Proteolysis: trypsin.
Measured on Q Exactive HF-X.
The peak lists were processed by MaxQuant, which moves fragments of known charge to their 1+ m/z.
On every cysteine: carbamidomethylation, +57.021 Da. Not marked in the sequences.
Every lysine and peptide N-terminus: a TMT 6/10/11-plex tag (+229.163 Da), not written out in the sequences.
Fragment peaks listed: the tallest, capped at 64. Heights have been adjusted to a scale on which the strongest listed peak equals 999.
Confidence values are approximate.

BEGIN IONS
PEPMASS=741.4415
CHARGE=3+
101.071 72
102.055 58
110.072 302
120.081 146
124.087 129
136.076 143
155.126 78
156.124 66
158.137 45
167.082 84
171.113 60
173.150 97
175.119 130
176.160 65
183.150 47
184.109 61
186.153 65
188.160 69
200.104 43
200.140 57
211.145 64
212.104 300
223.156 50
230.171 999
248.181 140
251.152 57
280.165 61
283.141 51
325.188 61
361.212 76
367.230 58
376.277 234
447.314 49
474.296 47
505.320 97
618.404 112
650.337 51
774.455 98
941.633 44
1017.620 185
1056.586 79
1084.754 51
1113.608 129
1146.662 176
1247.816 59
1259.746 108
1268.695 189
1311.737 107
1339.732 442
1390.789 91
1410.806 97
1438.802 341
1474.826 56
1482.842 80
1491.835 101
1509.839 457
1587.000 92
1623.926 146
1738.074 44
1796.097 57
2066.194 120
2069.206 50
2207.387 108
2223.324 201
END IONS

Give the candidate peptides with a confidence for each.
MLAKDELMTILEK
Match probability: 0.99

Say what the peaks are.
102.06 [immonium E] | 230.17 [whole tag] | 361.21 [b1] | 376.28 [y1] | 474.30 [b2] | 505.32 [y2] | 618.40 [y3] | 1017.62 [b5] | 1146.66 [b6] | 1259.75 [b7] | 1390.79 [b8] | 1491.84 [b9]

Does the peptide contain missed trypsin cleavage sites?
The enzyme failed to cut after K4, giving a count of 1.